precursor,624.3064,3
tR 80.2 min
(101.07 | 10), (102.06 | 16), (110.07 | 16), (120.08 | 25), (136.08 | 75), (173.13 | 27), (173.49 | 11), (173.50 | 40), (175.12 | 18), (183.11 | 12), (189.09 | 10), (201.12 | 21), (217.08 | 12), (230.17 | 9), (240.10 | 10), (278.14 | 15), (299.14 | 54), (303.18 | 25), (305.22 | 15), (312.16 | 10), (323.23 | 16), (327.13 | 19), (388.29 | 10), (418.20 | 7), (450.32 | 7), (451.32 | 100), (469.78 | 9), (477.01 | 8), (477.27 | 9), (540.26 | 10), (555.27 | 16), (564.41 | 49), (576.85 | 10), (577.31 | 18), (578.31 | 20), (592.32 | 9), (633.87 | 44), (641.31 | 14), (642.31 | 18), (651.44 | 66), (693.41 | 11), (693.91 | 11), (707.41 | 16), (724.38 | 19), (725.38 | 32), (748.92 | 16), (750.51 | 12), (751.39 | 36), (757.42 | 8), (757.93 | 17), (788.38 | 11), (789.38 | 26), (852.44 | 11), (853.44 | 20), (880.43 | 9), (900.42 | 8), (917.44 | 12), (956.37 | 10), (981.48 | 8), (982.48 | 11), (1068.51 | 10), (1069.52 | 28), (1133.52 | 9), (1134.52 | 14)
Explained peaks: 451.32 (y1 +K[TMTpro]), 564.41 (y2 +L), 651.44 (y3 +S), 750.51 (y4 +V), 327.13 (b2 +YY), 956.37 (b9-H2O), 299.14 (a2), 102.06 (imm(E)), 136.08 (imm(Y)), 305.22 (cleaved tag)
Rank 1: YYTSASGDEM[Oxidation]VSLK[TMTpro] (confidence 0.85)
Mods: oxidation on M10 and a TMTpro tag on K14; Molecular formula: C75[13C]7H128N16[15N]2O29S; Calculated mass: 1869.8991 Da; Precursor error: -0.9 ppm; Explained intensity: 33%; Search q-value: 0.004; Protein match: Heat shock protein HSP 90-alpha (Hsp90aa1, P07901); Measured neutral mass: 1869.897 Da

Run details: This sample is of Mus musculus origin. Cleavage enzyme: trypsin. These are HCD spectra acquired on Orbitrap Fusion.